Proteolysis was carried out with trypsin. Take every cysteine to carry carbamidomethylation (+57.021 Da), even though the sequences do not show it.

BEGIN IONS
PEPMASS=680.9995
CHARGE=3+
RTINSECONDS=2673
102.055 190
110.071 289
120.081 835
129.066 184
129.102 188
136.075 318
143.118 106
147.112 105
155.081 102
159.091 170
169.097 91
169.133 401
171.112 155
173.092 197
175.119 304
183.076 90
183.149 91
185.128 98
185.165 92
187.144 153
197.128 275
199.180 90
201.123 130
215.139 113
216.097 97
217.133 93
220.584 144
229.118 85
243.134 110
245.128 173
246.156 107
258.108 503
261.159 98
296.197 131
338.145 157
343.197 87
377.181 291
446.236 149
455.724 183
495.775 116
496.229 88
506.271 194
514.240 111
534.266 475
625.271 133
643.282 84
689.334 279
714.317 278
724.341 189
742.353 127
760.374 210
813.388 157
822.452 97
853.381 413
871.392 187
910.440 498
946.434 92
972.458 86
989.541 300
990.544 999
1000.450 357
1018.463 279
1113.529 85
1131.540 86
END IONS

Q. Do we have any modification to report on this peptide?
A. Nope.

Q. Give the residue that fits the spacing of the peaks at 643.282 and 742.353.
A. Taking the difference yields 99.071, in agreement with valine (V), residue mass 99.068.

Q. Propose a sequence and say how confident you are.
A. EAGFTHVEFLPVAEHPFGG
Confidence in the match: 0.99

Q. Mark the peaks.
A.
a(1) 102.055
imm H 110.071
imm F 120.081
int. AG 129.066
int. VA-CO 143.118
int. PV-CO 169.133
int. VA 171.112
a(2) 173.092
b(2)-H2O 183.076
int. PV 197.128
int. VE-CO 201.123
int. PF-CO 217.133
int. VE 229.118
int. PF 245.128
b(3) 258.108
int. FL 261.159
int. AEH 338.145
y(4) 377.181
y(9)++ 455.724
y(5) 514.240
int. PVAEH 534.266
b(6)-H2O 625.271
b(6) 643.282
y(7) 714.317
b(7)-H2O 724.341
b(7) 742.353
y(8) 813.388
b(8)-H2O 853.381
b(8) 871.392
y(9) 910.440
b(9)-H2O 1000.450
b(9) 1018.463
b(10)-H2O 1113.529
b(10) 1131.540

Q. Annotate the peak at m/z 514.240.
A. The peak at m/z 514.240 is the ion y(5), which here means the last 5 residues (HPFGG), charge 1+.

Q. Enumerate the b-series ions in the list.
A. b3, b6, b7, b8, b9 and b10.

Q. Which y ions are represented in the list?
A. y4, y5, y7, y8 and y9.

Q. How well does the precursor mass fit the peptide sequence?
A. Theoretical m/z = 680.9987, thus error = +1.2 ppm.